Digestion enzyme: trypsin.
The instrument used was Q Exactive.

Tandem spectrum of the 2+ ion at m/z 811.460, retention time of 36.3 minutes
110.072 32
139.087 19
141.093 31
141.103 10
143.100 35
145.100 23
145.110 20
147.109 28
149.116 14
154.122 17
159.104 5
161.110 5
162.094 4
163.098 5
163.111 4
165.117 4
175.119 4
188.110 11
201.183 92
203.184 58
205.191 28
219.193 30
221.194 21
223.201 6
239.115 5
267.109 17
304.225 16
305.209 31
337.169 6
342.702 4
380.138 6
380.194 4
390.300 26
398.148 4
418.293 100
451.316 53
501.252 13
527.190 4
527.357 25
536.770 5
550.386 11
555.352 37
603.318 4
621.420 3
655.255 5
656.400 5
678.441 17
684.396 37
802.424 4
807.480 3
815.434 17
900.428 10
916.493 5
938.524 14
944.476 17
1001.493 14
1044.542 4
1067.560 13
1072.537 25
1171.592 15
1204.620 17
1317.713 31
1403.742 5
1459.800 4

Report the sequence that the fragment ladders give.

The 2+ precursor at m/z 811.460 corresponds to a neutral mass of 1620.905 Da.

Here is the y series, read from the C-terminus and starting from water plus a proton (19.018):
y1 451.316: +432.298 = K(+304.21)
y2 550.386: +99.070 = V
y3 621.420: +71.034 = A
y4 678.441: +57.021 = G
y5 807.480: +129.039 = E
y6 938.524: +131.044 = M
y7 1067.560: +129.036 = E
y8 1204.620: +137.060 = H
From the last y ion to the whole peptide (MH+): 417.29 = L/I with the terminal +304.21

b series | from N-terminus | start H+ (1.007):
b1 418.293: +417.286 = L/I with the terminal +304.21
b2 555.352: +137.059 = H
b3 684.396: +129.044 = E
b4 815.434: +131.038 = M
b5 944.476: +129.042 = E
b6 1001.493: +57.017 = G
b7 1072.537: +71.044 = A
b8 1171.592: +99.055 = V
From the end of the b ladder to the whole peptide (MH+, less water): 432.31 = K(+304.21)

We match the spectrum to [+304.2054]-LHEMEGAVK[+304.2054], calculated mass 1620.912 Da. These steps cannot tell L from I.

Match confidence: very high, 99%
Fragment annotation: [(451.316, "y1"), (550.386, "y2"), (621.420, "y3"), (678.441, "y4"), (807.480, "y5"), (938.524, "y6"), (1067.560, "y7"), (1204.620, "y8"), (418.293, "b1"), (555.352, "b2"), (684.396, "b3"), (815.434, "b4"), (944.476, "b5"), (1001.493, "b6"), (501.252, "b6^2"), (1072.537, "b7"), (536.770, "b7^2"), (1171.592, "b8"), (390.300, "a1"), (527.357, "a2"), (656.400, "a3"), (1044.542, "a7"), (239.115, "int. HE-CO"), (267.109, "int. HE"), (380.138, "int. HEM-H2O"), (398.148, "int. HEM"), (527.190, "int. HEME"), (110.072, "imm H"), (305.209, "tag ion")]